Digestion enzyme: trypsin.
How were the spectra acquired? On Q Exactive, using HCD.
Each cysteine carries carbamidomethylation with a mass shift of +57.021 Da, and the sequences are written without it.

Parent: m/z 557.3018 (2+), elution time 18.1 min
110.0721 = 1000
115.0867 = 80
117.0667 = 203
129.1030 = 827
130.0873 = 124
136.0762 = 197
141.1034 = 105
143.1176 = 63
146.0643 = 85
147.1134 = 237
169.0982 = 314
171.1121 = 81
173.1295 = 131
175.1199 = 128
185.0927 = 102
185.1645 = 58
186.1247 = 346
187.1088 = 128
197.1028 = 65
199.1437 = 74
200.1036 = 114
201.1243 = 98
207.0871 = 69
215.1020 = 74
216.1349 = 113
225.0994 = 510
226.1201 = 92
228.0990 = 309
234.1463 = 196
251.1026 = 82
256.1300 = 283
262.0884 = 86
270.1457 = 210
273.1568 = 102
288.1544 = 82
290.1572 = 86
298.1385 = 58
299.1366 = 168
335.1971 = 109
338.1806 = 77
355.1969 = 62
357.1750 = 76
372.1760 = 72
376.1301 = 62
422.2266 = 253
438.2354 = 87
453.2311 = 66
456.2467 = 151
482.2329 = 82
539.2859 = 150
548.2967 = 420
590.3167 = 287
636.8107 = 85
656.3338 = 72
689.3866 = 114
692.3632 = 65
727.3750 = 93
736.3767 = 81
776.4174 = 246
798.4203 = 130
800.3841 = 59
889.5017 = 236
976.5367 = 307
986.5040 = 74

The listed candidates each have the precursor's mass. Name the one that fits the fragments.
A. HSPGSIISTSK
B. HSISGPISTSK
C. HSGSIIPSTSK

B fits best. b and y ions with a match: 8 for A, 11 for B and 9 for C.

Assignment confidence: secure
Annotation:
imm H	110.0721
y1-H2O	129.1030
y1-NH3	130.0873
y1	147.1134
a2	197.1028
b2-H2O	207.0871
y2-H2O	216.1349
b2	225.0994
y2	234.1463
internal-SIS-H2O	270.1457
internal-SIS	288.1544
y3	335.1971
b3	338.1806
internal-ISGP	355.1969
y4	422.2266
b5	482.2329
precursor-H2O++	548.2967
y7	689.3866
y8	776.4174
y9	889.5017
y10	976.5367